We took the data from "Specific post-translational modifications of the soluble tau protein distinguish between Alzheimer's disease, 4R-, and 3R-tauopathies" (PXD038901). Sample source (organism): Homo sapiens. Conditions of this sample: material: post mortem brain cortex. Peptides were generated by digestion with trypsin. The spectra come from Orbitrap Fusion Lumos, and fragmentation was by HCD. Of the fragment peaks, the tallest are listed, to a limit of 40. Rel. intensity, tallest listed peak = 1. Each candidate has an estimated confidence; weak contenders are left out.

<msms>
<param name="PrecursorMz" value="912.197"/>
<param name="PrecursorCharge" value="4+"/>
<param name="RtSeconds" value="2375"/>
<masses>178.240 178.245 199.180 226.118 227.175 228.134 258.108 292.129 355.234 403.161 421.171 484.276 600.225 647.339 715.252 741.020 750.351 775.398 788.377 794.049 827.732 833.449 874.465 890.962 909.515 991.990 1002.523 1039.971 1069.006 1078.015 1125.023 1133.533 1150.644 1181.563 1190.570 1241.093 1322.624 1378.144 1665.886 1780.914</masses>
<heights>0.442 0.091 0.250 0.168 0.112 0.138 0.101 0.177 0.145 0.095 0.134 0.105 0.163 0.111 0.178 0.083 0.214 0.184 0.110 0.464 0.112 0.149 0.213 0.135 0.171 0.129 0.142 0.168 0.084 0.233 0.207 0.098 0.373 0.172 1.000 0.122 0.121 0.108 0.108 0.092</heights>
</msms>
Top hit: ILQEYQVQYTPQGDSDN[Deamidated]GKENQTVHKNLDGLL (very likely)
PTMs: deamidation on N17
Formula: C157H245N43O57
Intensity explained: 75%
Cleavages seen: 14 of 31
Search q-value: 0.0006
Protein's organism: Homo sapiens
Precursor neutral mass: 3644.759 Da
Labelled peaks:
199.180  a2
226.118  internal-PQ
227.175  b2
228.134  internal-QV
258.108  internal-QE
292.129  internal-YQ
355.234  b3
403.161  internal-QEY-H2O
421.171  internal-QEY
484.276  b4
600.225  internal-PQGDSD
647.339  b5
775.398  b6
794.049  y22³⁺
827.732  y23³⁺
833.449  y15²⁺
874.465  b7
890.962  y16²⁺
909.515  y8
991.990  y18²⁺
1002.523  b8
1069.006  y20-H2O²⁺
1078.015  y20²⁺
1133.533  y21-NH3²⁺
1181.563  y22-H2O²⁺
1190.570  y22²⁺
1241.093  y23²⁺
1322.624  y24²⁺
1378.144  y25-NH3²⁺
1665.886  y15
1780.914  y16